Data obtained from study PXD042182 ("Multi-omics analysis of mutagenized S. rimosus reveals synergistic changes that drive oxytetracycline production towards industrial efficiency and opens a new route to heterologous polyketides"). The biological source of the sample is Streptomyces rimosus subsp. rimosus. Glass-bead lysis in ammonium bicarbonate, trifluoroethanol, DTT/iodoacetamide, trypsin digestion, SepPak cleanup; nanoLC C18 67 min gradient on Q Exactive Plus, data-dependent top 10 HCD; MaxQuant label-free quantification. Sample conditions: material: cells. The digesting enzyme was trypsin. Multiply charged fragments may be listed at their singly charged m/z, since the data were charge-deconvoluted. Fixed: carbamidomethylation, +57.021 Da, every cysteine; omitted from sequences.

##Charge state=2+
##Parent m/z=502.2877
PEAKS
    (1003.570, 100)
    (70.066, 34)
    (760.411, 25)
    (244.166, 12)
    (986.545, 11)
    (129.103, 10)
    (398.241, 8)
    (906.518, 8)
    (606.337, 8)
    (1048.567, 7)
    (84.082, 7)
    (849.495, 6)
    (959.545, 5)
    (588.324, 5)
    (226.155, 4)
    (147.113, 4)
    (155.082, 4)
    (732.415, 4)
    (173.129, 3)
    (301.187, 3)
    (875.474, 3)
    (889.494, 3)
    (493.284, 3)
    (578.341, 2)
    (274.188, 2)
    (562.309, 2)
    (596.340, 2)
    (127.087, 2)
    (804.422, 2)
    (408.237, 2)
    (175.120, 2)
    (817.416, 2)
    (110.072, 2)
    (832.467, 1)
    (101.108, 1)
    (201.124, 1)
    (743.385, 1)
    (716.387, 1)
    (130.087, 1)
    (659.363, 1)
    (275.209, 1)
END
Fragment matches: 70.066 = imm. P; 84.082 = imm. K-NH3; 101.108 = imm. K; 127.087 = a2; 129.103 = y1-H2O; 130.087 = y1-NH3; 147.113 = y1; 155.082 = b2; 226.155 = y2-H2O; 244.166 = y2; 301.187 = y3; 398.241 = y4; 408.237 = b4; 493.284 = parent-H2O++; 578.341 = a6; 588.324 = b6-H2O; 596.340 = y6; 606.337 = b6; 732.415 = a8; 743.385 = b8-NH3; 760.411 = b8; 832.467 = y8-NH3; 849.495 = y8; 889.494 = y9-NH3; 906.518 = y9; 1003.570 = parent
Best match: PGPRPTPGPK (almost certain)
Modified residues: none
Chemical formula: C45H74N14O12
Error: -0.2 ppm
Bond coverage: 7 of 9
Protein match: Translation initiation factor IF-2 (infB, A0ABY3YYQ4)
Location: 124-133
Protein's organism: Streptomyces rimosus
Observed mass: 1002.561 Da
Specificity: one end was not made by the enzyme